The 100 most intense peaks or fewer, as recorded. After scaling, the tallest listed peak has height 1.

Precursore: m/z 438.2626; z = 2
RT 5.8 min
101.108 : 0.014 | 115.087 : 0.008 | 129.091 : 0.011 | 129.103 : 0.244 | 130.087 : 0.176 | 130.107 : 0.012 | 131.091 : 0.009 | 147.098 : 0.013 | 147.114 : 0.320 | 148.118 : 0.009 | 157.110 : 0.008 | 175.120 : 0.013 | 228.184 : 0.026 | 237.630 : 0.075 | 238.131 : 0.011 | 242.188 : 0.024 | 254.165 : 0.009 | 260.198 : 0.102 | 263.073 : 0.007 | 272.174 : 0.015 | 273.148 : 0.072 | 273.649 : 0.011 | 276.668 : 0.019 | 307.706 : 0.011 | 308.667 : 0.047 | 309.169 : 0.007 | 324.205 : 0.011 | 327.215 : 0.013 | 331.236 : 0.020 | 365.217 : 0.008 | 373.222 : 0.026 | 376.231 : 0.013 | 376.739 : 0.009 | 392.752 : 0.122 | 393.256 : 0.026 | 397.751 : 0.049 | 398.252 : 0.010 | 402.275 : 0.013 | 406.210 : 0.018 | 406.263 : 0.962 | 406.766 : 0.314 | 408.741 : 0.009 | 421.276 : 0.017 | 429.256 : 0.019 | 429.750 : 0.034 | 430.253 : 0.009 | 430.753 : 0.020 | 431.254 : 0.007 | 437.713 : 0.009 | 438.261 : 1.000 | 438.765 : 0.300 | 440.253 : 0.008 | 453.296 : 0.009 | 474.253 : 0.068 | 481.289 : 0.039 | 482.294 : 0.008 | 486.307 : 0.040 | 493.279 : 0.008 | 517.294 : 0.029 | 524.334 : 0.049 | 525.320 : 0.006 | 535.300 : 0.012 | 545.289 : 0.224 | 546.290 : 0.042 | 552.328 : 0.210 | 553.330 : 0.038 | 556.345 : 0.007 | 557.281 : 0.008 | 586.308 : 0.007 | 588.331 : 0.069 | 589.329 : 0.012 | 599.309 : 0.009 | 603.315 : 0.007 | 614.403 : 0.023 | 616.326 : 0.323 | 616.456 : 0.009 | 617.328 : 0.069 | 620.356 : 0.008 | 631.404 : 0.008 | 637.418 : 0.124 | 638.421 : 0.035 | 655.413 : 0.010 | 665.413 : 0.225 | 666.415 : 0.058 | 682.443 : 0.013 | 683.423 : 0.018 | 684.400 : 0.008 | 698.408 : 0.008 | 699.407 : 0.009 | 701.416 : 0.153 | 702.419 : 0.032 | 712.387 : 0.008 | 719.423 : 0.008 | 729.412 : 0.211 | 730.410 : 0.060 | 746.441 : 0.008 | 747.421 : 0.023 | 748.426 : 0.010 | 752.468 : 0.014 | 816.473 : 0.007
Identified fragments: y1 147.114, y2 260.198, y3 331.236, y4 402.275, y7 719.423, b3 327.215, b4 474.253, b4++ 237.630, b5 545.289, b5++ 273.148, b6 616.326, b6++ 308.667, b7 729.412, y1-H2O 129.103, y1-NH3 130.087, y2-H2O 242.188, y6-CH4SO 556.345, y6-NH3 603.315, y7-CH4SO 655.413, b5-CH4SO 481.289, b6-CH4SO 552.328, b7-CH4SO 665.413, b7-NH3 712.387, a2 228.184, a5 517.294, a6 588.331, a7 701.416, precursor-CH4SO++ 406.263, precursor-H2O++ 429.256, precursor-NH3++ 429.750, precursor++ 438.261, Imm-K 101.108, y1-H2O 13C 130.107, y1-NH3 13C 131.091, y1 13C 148.118, b4++ 13C 238.131, b5++ 13C 273.649, b6++ 13C 309.169, precursor-CH4SO++ 13C 406.766, precursor-NH3++ 13C 430.253, precursor++ 13C 438.765, b5-CH4SO 13C 482.294, b5 13C 546.290, b6-CH4SO 13C 553.330, b6 13C 617.328, b7-CH4SO 13C 666.415, a7 13C 702.419, b7 13C 730.410
Matches: {"RVAM[Oxidation]AALK": 0.99}
PTMs: oxidation on M4
Chemical formula: C37H70N12O10S
Theoretical neutral mass: 874.5059 Da
Error: +5.5 ppm
Intensity explained: 86%
Backbone bonds with an ion: 6 of 7
Protein's organism: Acididesulfobacillus acetoxydans
Residues whose order the peaks leave open: V2-A3

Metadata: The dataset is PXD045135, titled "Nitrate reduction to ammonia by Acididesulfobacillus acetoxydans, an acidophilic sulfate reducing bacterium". In terms of species, the sample is from Acididesulfobacillus acetoxydans. Protease: trypsin. Acquisition details: instrument Orbitrap Exploris 480, fragmentation HCD.